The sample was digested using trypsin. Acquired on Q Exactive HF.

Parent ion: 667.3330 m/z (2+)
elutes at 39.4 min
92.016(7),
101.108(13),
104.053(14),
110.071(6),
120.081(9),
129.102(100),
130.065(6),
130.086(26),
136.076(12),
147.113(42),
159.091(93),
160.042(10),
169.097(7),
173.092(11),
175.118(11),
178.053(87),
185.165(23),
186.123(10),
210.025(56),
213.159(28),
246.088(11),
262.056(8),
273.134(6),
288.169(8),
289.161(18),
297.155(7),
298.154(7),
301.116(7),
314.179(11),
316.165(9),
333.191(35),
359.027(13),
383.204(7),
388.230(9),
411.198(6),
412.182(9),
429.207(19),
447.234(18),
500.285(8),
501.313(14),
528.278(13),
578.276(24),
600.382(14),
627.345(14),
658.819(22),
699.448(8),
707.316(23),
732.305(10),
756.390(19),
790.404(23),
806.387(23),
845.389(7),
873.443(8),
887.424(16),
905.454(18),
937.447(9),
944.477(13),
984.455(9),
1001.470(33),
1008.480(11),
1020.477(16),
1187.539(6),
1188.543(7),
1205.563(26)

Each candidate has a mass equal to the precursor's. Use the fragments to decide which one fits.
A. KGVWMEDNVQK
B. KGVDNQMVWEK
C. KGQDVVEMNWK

C
Ion matches (b and y): 4 for A, 4 for B and 18 for C.

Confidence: near certain, 99%
Assigned peaks: 147.113: y1 | 333.191: y2 | 447.234: y3 | 578.276: y4 | 707.316: y5 | 806.387: y6 | 905.454: y7 | 1020.477: y8 | 1205.563: y10 | 186.123: b2 | 314.179: b3 | 429.207: b4 | 528.278: b5 | 627.345: b6 | 756.390: b7 | 887.424: b8 | 1001.470: b9 | 1187.539: b10 | 129.102: y1-H2O | 130.086: y1-NH3 | 316.165: y2-NH3 | 1188.543: y10-NH3 | 169.097: b2-NH3 | 297.155: b3-NH3 | 411.198: b4-H2O | 412.182: b4-NH3 | 984.455: b9-NH3 | 101.108: a1 | 500.285: a5 | 658.819: parent-NH3++ | 246.088: int(MN) | 301.116: int(GQD) | 104.053: immonium M | 159.091: immonium W